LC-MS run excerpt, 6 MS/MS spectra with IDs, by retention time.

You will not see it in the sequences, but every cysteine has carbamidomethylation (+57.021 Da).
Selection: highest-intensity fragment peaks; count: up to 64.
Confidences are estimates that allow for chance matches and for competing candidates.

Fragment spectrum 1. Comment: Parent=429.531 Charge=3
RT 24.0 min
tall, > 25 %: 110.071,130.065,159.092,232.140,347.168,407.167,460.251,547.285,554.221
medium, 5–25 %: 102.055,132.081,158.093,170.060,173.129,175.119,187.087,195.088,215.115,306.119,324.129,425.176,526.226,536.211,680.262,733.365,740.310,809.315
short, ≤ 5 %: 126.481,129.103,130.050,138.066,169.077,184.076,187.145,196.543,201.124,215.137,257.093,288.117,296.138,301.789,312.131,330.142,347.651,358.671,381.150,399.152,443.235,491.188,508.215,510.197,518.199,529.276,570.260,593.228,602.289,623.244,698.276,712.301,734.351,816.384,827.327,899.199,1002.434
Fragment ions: y1 175.119, y2 232.140, y3 347.168, y4 460.251, y5 547.285, y6 733.365, b2 195.088, b3 324.129, b4 425.176, b5 554.221, b6 740.310, b7 827.327, y1-NH3 158.093, y2-NH3 215.115, y3-NH3 330.142, y5-H2O 529.276, y6-NH3 2+ 358.671, b3-H2O 306.119, b4-H2O 407.167, b5-H2O 536.211, b7-H2O 809.315, a3 296.138, a5 526.226, a6 712.301, int(SL-CO) 173.129, int(SL) 201.124, int(GET) 288.117, E immonium 102.055, H immonium 110.071, W immonium 159.092
Best hit: HGETEWSLDGR
Probability: 99%
PTMs: none
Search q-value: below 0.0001

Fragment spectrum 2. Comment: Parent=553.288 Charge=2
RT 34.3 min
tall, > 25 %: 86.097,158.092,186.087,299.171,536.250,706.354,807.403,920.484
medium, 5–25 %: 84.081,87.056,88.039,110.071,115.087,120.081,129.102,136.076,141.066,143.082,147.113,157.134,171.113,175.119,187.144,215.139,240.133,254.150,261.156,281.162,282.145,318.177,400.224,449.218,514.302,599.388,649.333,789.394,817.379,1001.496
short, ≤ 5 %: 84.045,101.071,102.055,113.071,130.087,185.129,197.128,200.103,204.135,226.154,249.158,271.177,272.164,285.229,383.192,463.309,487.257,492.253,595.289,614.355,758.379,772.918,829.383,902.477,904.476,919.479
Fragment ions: y1 147.113, y2 204.135, y3 261.156, y4 318.177, y5 449.218, y6 536.250, y7 649.333, y8 706.354, y9 807.403, y10 920.484, b2 186.087, b3 299.171, y1-H2O 129.102, y1-NH3 130.087, y9-H2O 789.394, y10-H2O 902.477, y11-H2O 2+ 487.257, b3-H2O 281.162, b3-NH3 282.145, b4-NH3 383.192, a1 87.056, a2 158.092, a3 271.177, int(AL-CO) 157.134, int(GL) 171.113, int(AL) 185.129, int(LT-CO) 187.144, int(LT-H2O) 197.128, int(LT) 215.139, K-NH3 immonium 84.081, L/I immonium 86.097
Best hit: NALTGLSMGGGK
Probability: 99%
PTMs: none
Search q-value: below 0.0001

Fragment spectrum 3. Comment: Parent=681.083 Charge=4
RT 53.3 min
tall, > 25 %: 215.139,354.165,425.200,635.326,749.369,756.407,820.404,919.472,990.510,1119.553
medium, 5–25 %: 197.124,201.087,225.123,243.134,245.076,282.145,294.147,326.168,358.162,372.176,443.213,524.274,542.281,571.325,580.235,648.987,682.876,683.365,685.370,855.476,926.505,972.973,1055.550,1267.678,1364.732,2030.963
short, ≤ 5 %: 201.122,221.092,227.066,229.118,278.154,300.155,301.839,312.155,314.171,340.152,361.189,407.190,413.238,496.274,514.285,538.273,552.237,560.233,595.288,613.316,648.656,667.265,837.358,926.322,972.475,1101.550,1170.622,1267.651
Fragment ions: y9 926.505, y11 1170.622, y12 1267.678, y13 1364.732, y13 2+ 682.876, y18 2+ 972.475, y18 3+ 648.656, y19 2030.963, b2 245.076, b3 358.162, y10-H2O 1055.550, b2-H2O 227.066, b3-H2O 340.152, b5-H2O 560.233
Best hit: EDIYGLSPTDEHPPPFPPRPTSSGK
Probability: 90%
PTMs: none
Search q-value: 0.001

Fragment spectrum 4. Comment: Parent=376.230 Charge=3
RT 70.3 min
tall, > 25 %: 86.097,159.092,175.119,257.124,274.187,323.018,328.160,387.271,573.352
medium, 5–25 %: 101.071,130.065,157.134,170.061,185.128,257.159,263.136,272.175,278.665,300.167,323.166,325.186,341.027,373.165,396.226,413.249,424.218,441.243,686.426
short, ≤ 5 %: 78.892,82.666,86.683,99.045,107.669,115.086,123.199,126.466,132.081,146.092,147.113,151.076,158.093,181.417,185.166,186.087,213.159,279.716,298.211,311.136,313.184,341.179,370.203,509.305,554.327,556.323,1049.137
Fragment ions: y1 175.119, y2 274.187, y3 387.271, y4 573.352, y5 686.426, b3 257.124, b4 328.160, b5 441.243, b6 554.327, y1-NH3 158.093, y2-NH3 257.159, y4-NH3 556.323, y4-NH3 2+ 278.665, b4-NH3 311.136, b5-NH3 424.218, a2 101.071, a4 300.167, a5 413.249, int(AL-CO) 157.134, int(AL) 185.128, int(LV-CO) 185.166, int(GQ) 186.087, int(LV) 213.159, int(ALL) 298.211, int(QAL) 313.184, L/I immonium 86.097, W immonium 159.092
Best hit: AGQALLWLVR
Probability: 99%
PTMs: none
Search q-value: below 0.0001

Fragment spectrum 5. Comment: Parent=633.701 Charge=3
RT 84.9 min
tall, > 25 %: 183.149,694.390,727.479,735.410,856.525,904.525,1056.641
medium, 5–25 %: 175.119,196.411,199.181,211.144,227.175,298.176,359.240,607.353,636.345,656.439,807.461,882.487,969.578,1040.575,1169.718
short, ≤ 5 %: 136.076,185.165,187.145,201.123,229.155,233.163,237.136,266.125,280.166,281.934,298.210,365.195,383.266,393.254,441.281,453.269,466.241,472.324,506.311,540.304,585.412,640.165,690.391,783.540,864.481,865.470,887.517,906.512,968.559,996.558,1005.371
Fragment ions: y1 175.119, y3 359.240, y4 506.311, y5 607.353, y6 694.390, y7 807.461, y8 904.525, b2 237.136, b3 365.195, b4 466.241, b6 636.345, b7 735.410, b8 882.487, b8-H2O 864.481, b8-NH3 865.470, int(LP-CO) 183.149, int(LS) 201.123, int(LP) 211.144, int(HQ) 266.125, int(PLS-H2O) 280.166, int(PLS) 298.176
Best hit: VHQTIGVFLPLSTFIAR
Probability: 99%
PTMs: none
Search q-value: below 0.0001

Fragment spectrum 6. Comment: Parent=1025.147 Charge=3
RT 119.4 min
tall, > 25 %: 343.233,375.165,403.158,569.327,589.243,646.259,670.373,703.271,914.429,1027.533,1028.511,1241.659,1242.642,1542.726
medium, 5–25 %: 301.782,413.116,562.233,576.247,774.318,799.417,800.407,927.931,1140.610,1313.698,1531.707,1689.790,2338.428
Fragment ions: y3 343.233, y5 569.327, y6 670.373, y7 799.417, y9 1027.533, y10 1140.610, y11 1241.659, b4-NH3 403.158, b5-NH3 589.243, b6-NH3 646.259, b8-NH3 774.318
Best hit: QSGFWGGASYGTWFNDATILDETPEPVK
Probability: 90%
PTMs: none
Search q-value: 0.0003

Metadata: The sample material stems from Sordaria macrospora. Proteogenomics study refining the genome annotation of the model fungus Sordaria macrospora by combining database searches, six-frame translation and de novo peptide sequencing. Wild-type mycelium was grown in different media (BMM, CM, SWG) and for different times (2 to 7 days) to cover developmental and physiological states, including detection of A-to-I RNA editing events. Sample conditions: strain: R19027 (wild type); genotype: wild type; genome: PRJNA391581; material: mycelium; time: 7 days; medium: BMM liquid medium; method: trypsin digestion, pH 8. Enzyme used for proteolysis: trypsin.